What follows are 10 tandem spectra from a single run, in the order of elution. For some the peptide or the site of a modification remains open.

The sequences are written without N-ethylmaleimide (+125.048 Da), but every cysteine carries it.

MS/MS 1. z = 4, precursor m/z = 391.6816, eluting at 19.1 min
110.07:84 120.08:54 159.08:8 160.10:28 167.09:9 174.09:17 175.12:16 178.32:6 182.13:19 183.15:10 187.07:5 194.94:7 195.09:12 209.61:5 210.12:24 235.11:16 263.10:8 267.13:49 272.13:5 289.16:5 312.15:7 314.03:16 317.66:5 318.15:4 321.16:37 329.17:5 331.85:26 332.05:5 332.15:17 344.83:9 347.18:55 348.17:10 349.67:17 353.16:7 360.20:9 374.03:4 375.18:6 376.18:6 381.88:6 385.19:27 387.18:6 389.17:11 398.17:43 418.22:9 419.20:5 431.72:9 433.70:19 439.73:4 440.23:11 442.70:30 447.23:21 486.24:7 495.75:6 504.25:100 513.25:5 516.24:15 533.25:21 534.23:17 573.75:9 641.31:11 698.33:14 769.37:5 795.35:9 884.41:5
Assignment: QVHAD[Dehydrated]FDAGHGSANR
Confidence: 50%
Explained peaks: imm. H = 110.07; imm. F = 120.08; internal SA = 159.08; internal GH-CO = 167.09; b3-H2O^2 = 174.09; y1 = 175.12; internal DA = 187.07; internal GH = 195.09; b4-H2O^2 = 209.61; b2-H2O = 210.12; internal FD-CO = 235.11; internal FD = 263.10; b5^2 = 267.13; y2-NH3 = 272.13; y2 = 289.16; y6-H2O^2 = 312.15; y6^2 = 321.16; b6-NH3^2 = 332.15; b3-H2O = 347.18; b3-NH3 = 348.17; y7^2 = 349.67; internal HGSA = 353.16; y3 = 360.20; y8-H2O^2 = 376.18; y8^2 = 385.19; parent-H2O^4 = 387.18; b7-H2O^2 = 389.17; b7^2 = 398.17; b4-H2O = 418.22; b4-NH3 = 419.20; b8^2 = 433.70; y9^2 = 442.70; y4 = 447.23; y5-H2O = 486.24; y5 = 504.25; y10^2 = 516.24; b5 = 533.25; y6 = 641.31; y7 = 698.33; y8 = 769.37; b7 = 795.35; y9 = 884.41

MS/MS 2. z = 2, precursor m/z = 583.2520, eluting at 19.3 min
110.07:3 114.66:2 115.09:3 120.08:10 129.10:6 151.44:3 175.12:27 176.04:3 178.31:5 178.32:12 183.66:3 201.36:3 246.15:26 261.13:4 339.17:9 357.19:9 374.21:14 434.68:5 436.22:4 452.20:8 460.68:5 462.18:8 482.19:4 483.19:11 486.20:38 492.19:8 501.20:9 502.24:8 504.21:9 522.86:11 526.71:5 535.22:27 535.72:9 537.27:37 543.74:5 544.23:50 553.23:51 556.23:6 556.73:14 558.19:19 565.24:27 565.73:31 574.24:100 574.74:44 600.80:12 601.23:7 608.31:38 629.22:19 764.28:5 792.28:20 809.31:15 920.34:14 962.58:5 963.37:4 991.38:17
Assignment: FDRDAYQAR + an aluminium ion in place of three protons (+23.958 Da) (site open)
Confidence: 90%
Explained peaks: imm. F = 120.08; y1 = 175.12; y2 = 246.15; y3-NH3 = 357.19; y3 = 374.21; b7^2 = 460.68; y8-NH3^2 = 501.20; y4 = 537.27; b4 = 558.19; parent-H2O^2 = 574.24; parent-NH3^2 = 574.74; y5 = 608.31; b5 = 629.22; a6 = 764.28; b6 = 792.28; b7 = 920.34; b8 = 991.38

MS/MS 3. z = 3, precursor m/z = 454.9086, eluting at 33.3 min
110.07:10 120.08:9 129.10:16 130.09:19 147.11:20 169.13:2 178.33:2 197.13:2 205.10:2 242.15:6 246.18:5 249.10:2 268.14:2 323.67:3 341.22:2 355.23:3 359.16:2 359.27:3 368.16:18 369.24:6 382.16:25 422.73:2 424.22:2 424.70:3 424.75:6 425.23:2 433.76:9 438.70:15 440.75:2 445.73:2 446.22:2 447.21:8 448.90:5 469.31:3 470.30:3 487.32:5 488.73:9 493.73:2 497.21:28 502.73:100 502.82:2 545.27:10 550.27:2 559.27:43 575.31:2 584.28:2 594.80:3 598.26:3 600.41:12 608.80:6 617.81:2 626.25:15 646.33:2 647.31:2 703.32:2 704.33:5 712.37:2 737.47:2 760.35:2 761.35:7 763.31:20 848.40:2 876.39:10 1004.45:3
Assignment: [Glu->pyro-Glu]-ERNDEHIQLVK
Confidence: 70%
Explained peaks: imm. H = 110.07; y1-H2O = 129.10; y1-NH3 = 130.09; y1 = 147.11; internal IQ = 242.15; y2 = 246.18; b2 = 268.14; internal QLV = 341.22; internal IQL = 355.23; y3 = 359.27; y6^2 = 369.24; b6^2 = 382.16; y7-H2O^2 = 424.75; y7^2 = 433.76; b7^2 = 438.70; parent-H2O^3 = 448.90; y4-H2O = 469.31; y4-NH3 = 470.30; y4 = 487.32; b8-H2O^2 = 493.73; b4 = 497.21; b8^2 = 502.73; b9-H2O^2 = 550.27; b9^2 = 559.27; a5 = 598.26; y5 = 600.41; b10^2 = 608.80; b5 = 626.25; y6 = 737.47; b6 = 763.31; a7 = 848.40; b7 = 876.39; b8 = 1004.45

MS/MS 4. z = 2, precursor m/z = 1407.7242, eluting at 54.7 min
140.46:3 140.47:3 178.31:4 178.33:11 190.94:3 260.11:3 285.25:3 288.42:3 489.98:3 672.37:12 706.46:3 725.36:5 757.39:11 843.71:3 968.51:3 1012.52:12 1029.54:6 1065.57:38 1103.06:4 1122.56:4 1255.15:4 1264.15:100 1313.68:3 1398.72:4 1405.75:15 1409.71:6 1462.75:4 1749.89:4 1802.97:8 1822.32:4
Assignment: STVPPGAFPSAPQATPATAPPAQPAGQATK
Confidence: 90%
Calculated mass: 2813.4348 Da
Error: -0.3 ppm
Explained peaks: y7 = 672.37; b8 = 757.39; y10 = 968.51; b11 = 1012.52; y22^2 = 1029.54; y11 = 1065.57; y23^2 = 1103.06; y27-H2O^2 = 1255.15; y27^2 = 1264.15; y28^2 = 1313.68; parent-H2O^2 = 1398.72; y15 = 1405.75; b15 = 1409.71; b19 = 1749.89; y19 = 1802.97

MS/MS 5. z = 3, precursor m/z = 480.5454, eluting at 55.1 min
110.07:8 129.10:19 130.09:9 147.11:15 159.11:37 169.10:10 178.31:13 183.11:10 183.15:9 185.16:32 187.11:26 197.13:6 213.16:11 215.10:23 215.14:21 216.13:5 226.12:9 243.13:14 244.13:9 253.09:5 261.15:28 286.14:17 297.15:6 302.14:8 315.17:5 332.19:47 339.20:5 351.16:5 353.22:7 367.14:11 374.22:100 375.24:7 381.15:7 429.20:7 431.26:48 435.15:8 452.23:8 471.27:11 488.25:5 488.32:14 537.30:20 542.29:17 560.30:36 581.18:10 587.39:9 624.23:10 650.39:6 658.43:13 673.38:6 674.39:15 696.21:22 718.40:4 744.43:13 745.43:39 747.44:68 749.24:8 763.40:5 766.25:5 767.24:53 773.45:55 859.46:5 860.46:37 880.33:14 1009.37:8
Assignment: no peptide assigned

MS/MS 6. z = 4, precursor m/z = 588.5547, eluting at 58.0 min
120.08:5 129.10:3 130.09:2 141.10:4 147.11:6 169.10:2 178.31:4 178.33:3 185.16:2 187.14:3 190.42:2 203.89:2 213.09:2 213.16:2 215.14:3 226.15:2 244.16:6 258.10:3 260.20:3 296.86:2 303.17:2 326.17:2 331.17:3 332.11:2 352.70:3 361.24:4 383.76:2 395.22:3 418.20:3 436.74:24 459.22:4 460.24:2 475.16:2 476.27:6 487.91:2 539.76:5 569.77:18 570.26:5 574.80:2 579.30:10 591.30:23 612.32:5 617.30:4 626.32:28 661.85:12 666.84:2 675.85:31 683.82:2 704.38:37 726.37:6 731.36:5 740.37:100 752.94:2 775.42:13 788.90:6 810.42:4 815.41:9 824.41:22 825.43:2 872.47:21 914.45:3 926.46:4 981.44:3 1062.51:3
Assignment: LW[Trp->Kynurenin]NSQHRPDLVEPALDDTLK
Confidence: 85%
Calculated mass: 2350.1917 Da
Error: -0.9 ppm
Explained peaks: y1-H2O = 129.10; y1-NH3 = 130.09; internal PA-CO = 141.10; y1 = 147.11; internal PA = 169.10; internal LV-CO = 185.16; internal TL-CO = 187.14; internal PD = 213.09; internal LV = 213.16; internal TL = 215.14; y2 = 260.20; internal PDL = 326.17; internal DDT = 332.11; y6^2 = 352.70; y3 = 361.24; y8^2 = 436.74; y4 = 476.27; b9^2 = 569.77; y5 = 591.30; b10-H2O^2 = 617.30; b10^2 = 626.32; b11-H2O^2 = 666.84; b11^2 = 675.85; y6 = 704.38; b12-H2O^2 = 731.36; b12^2 = 740.37; y7 = 775.42; b13^2 = 788.90; b14-H2O^2 = 815.41; b14^2 = 824.41; y8 = 872.47; b7 = 926.46

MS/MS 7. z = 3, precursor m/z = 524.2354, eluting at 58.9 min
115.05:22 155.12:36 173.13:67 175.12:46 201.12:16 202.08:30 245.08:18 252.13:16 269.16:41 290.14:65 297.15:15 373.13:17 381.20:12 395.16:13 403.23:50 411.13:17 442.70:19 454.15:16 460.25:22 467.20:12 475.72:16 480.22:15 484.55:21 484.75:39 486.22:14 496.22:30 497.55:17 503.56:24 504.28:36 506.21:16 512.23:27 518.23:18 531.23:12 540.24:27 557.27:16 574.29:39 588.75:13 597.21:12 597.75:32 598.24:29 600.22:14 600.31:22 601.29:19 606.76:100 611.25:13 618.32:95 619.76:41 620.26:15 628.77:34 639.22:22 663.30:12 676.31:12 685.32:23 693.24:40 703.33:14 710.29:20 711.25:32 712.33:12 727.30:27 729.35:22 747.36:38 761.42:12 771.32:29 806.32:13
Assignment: GGSIDEQIENTLDR with an aluminium ion in place of three protons (+23.958 Da); the site is not settled
Confidence: 45%
Lower-ranked matches: GGSLDEQIENTLDR and an aluminium ion in place of three protons (+23.958 Da), position not fixed by the fragments (45%)
Leucine and isoleucine cannot be told apart here.
Explained peaks (best match): b2 = 115.05; internal SI-CO = 173.13; y1 = 175.12; internal SI = 201.12; b3 = 202.08; y2 = 290.14; b4-H2O = 297.15; y3 = 403.23; b5 = 454.15; y12^3 = 486.22; y4 = 504.28; parent-H2O^3 = 518.23; y5-H2O = 600.31; y5-NH3 = 601.29; y5 = 618.32; y10-H2O^2 = 619.76; y10-NH3^2 = 620.26; y10^2 = 628.77; y11-H2O^2 = 676.31; b7-H2O = 693.24; b7 = 711.25; y6-H2O = 729.35; y6 = 747.36; b8-H2O = 806.32

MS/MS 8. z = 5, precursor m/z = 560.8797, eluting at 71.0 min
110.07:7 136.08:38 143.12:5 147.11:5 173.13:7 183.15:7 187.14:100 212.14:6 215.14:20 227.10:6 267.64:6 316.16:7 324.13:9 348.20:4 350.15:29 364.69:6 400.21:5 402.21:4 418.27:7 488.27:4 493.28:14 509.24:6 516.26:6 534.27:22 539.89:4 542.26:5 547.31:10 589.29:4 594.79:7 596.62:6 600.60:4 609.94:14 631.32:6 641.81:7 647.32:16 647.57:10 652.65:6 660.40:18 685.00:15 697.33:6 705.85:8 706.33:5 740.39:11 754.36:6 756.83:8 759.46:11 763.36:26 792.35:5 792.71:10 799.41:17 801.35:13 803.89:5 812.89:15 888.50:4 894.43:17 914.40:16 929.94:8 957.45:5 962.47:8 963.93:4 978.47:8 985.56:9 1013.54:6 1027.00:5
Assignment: unidentified

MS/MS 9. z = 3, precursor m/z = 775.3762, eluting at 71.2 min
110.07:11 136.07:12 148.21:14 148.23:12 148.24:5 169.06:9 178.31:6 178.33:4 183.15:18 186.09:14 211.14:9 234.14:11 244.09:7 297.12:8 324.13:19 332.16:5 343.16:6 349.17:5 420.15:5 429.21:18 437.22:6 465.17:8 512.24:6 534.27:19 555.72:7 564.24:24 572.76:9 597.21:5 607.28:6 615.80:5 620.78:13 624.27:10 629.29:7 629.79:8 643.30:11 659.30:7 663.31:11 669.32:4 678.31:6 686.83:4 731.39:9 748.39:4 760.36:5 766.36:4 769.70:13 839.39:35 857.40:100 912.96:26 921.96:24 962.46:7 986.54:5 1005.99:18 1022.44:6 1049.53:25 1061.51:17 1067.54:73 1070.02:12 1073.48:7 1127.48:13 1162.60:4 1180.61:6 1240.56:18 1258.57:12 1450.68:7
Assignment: GQQGE[Dehydrated]PGLHEEIPIPTFYDSK
Confidence: 65%
Lower-ranked matches: GQQGEPGLHEE[Dehydrated]IPIPTFYDSK (10%); GQQGEPGLHE[Dehydrated]EIPIPTFYDSK (10%)
The doubt is over which residue is modified.
Explained peaks (best match): imm. H = 110.07; imm. Y = 136.07; b2-NH3 = 169.06; internal IP-CO = 183.15; b2 = 186.09; internal IP = 211.14; y2 = 234.14; b3-NH3 = 297.12; y3 = 349.17; y7^2 = 429.21; b5-NH3 = 465.17; y4 = 512.24; y9^2 = 534.27; b11-NH3^2 = 564.24; b11^2 = 572.76; b12-NH3^2 = 620.78; internal PTFYD = 624.27; b12^2 = 629.29; y5 = 659.30; internal PGLHEE = 663.31; b13-NH3^2 = 669.32; y6 = 760.36; parent-NH3^3 = 769.70; y7-H2O = 839.39; y7 = 857.40; y16-H2O^2 = 912.96; y16^2 = 921.96; y18^2 = 1005.99; y9-H2O = 1049.53; y19-NH3^2 = 1061.51; y9 = 1067.54; y19^2 = 1070.02; b11-NH3 = 1127.48; y10-H2O = 1162.60; y10 = 1180.61; b12-NH3 = 1240.56; b14-NH3 = 1450.68

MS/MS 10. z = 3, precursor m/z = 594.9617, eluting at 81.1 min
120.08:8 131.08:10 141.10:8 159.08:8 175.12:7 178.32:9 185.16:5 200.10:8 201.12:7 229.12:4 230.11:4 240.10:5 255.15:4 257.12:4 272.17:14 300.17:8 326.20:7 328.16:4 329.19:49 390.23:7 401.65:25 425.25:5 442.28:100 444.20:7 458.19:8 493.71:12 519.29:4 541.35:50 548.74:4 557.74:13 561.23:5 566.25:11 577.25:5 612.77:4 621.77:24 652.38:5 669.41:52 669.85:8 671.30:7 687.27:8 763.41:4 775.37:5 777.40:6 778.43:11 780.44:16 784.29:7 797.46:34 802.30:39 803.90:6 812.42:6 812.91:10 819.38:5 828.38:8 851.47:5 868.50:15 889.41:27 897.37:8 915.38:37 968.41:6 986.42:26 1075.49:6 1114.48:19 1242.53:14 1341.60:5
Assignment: SAASQAFDIAQQVIGPR with an aluminium ion in place of three protons (+23.958 Da) (unlocalised)
Confidence: 90%
Explained peaks: imm. F = 120.08; a2 = 131.08; b2 = 159.08; y1 = 175.12; internal QA = 200.10; b3 = 230.11; y2-NH3 = 255.15; internal QQ = 257.12; y2 = 272.17; internal AQQ = 328.16; y3 = 329.19; y4-NH3 = 425.25; y4 = 442.28; y5 = 541.35; y6-NH3 = 652.38; y6 = 669.41; y12^2 = 669.85; y7-NH3 = 780.44; b8-H2O = 784.29; y7 = 797.46; b8 = 802.30; y15-H2O^2 = 803.90; y15^2 = 812.91; y8-NH3 = 851.47; y8 = 868.50; b9-H2O = 897.37; b9 = 915.38; b10-H2O = 968.41; b10 = 986.42; b11 = 1114.48; b12 = 1242.53; b13 = 1341.60

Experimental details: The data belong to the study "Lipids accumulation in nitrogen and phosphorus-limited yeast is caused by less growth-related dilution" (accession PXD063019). The study covers Yarrowia lipolytica and Rhodotorula toruloides. Sample details: strain: IFO0880; material: cells; method: label-free data-dependent acquisition, Orbitrap Fusion Lumos. Digestion protease: trypsin. These are HCD spectra.